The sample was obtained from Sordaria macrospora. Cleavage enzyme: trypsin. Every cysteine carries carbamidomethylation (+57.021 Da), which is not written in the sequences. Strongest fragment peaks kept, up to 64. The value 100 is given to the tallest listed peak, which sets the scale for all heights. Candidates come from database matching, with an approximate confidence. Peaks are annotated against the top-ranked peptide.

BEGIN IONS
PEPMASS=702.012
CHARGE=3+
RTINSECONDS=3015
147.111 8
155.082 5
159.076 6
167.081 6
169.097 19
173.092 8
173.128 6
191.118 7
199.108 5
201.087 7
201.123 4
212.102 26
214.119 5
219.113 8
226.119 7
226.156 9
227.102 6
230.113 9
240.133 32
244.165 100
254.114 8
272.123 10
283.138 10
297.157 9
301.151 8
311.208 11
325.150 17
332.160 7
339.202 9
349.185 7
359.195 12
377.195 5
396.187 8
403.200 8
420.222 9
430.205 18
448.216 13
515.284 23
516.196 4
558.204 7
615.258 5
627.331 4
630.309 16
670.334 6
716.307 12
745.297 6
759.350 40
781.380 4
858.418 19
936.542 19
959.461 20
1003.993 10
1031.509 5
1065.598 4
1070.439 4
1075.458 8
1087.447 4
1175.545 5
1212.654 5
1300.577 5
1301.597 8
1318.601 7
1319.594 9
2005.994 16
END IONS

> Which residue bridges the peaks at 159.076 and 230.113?
The observed gap, 71.037, agrees with the residue mass of alanine (A), 71.037.

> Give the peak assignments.
147.111 y1+ +K; 244.165 y2+ +P; 359.195 y3+ +D; 515.284 y5+ +GV; 630.309 y6+ +D; 759.350 y7+ +E; 858.418 y8+ +V; 959.461 y9+ +T; 1318.601 y14+; 159.076 b2+ +GT; 230.113 b3+ +A; 448.216 b5+ +FA; 226.156 y2-H2O+; 1300.577 y14-H2O+; 1301.597 y14-NH3+; 212.102 b3-H2O+; 430.205 b5-H2O+; 420.222 a5+; 155.082 TA-H2O internal; 169.097 AP internal; 173.092 TA internal; 173.128 TV-CO internal; 191.118 AF-CO internal; 201.123 TV internal; 219.113 AF internal; 240.133 APA internal; 272.123 DGV internal; 301.151 VGSG internal; 339.202 PAAV internal; 1319.594 y14+ isotope

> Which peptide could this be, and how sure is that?
GTAFAPAAVGSGSATVEDGVDPK (confidence 98%)